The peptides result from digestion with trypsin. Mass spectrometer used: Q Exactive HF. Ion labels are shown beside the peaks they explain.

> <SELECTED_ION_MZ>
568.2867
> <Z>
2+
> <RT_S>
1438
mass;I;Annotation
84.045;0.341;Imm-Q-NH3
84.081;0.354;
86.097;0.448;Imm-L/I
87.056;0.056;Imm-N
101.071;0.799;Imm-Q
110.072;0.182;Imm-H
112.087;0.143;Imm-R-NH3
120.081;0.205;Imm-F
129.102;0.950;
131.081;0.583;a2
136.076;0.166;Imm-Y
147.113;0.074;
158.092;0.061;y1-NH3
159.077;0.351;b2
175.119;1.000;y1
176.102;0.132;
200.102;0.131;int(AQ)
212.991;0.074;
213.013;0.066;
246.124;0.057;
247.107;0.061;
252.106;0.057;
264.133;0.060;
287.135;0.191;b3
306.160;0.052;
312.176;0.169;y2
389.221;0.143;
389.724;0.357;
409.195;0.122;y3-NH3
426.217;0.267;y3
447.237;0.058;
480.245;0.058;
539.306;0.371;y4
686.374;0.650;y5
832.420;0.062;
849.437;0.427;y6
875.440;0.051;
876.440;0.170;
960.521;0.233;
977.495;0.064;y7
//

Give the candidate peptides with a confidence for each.
SAQYFINHR
Estimated confidence: high, 99%

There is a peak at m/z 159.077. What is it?
m/z: 159.077 | Ion: b2 | Description: the first 2 residues (SA), charge 1+